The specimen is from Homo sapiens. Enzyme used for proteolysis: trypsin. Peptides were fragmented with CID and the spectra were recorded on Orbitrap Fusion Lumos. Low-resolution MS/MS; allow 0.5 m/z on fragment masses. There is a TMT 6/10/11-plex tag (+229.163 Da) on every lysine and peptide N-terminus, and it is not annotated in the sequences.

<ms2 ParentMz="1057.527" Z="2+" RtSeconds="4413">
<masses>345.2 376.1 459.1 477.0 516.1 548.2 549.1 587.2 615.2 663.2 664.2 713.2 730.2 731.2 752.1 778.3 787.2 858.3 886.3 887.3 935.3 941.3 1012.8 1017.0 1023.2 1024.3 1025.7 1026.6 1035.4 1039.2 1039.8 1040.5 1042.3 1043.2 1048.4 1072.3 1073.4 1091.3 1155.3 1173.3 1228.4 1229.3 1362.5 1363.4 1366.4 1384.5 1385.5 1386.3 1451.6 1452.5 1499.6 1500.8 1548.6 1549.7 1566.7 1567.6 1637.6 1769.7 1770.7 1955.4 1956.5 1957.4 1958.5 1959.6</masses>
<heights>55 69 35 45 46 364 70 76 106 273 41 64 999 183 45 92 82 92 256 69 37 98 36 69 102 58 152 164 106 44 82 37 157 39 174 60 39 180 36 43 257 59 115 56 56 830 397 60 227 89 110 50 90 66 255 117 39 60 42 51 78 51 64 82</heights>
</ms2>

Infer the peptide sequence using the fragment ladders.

A neutral mass of 2113.039 Da follows from the precursor at m/z 1057.527 with charge 2+.

Reading the y ions from the C-terminus, with water plus a proton (19.018) as the start:
y1 376.1: +357.1 = K(+229.16)
y2 477.0: +100.9 = T
y3 548.2: +71.2 = A
y4 663.2: +115.0 = D
y5 778.3: +115.1 = D
y6 941.3: +163.0 = Y
y7 1042.3: +101.0 = T
y8 1228.4: +186.1 = W
y? 1384.5: +156.1 = perhaps R, or G + V (order unknown)
y? 1499.6: +115.1 = D
y? 1769.7: +270.1 = perhaps N + R (order unknown)
Subtract the last y ion from the whole peptide (MH+): 344.3 = D with the terminal +229.16

Reading from the N-terminal end, the b series starts at a proton (1.007):
b1 345.2: +344.2 = D with the terminal +229.16
b3 516.1: +170.9 = perhaps G + N (order unknown)
b4 615.2: +99.1 = V
b5 730.2: +115.0 = D
b6 787.2: +57.0 = G
b7 886.3: +99.1 = V
b8 1072.3: +186.0 = W
b9 1173.3: +101.0 = T
b11 1451.6: +278.3 = perhaps D + Y, or F + M, or M + M(+15.99) (order unknown)
b12 1566.7: +115.1 = D
b13 1637.6: +70.9 = A
Whole peptide (MH+, less water) minus the last b ion: 458.4 = perhaps K(+229.16) + T (order unknown)

Reading, N- to C-terminus: D[gap 170.9]VDGVWTYDDATK (unresolved stretches are given as masses).

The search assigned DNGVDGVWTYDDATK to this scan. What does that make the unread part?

NG weighs 171.064, for the gap of 170.9.
Its calculated mass is 2113.037 Da, and the precursor gives 2113.039.

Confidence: 99%
Fragment annotation: y1 = 376.1; y2 = 477.0; y3 = 548.2; y4 = 663.2; y5 = 778.3; y6 = 941.3; y7 = 1042.3; y8 = 1228.4; y10 = 1384.5; y11 = 1499.6; y14 = 1769.7; b1 = 345.2; b3 = 516.1; b4 = 615.2; b5 = 730.2; b6 = 787.2; b7 = 886.3; b8 = 1072.3; b9 = 1173.3; b11 = 1451.6; b12 = 1566.7; b13 = 1637.6; y10-H2O = 1366.4; b5-NH3 = 713.2; b9-H2O = 1155.3; b12-H2O = 1548.6; a4 = 587.2; a7 = 858.3; precursor-H2O^2 = 1048.4; y3 M+1 = 549.1; b5 M+1 = 731.2; b7 M+1 = 887.3; y7 M+1 = 1043.2; b8 M+1 = 1073.4; y8 M+1 = 1229.3; y10 M+1 = 1385.5; b11 M+1 = 1452.5; y11 M+1 = 1500.8; b12 M+1 = 1567.6; y14 M+1 = 1770.7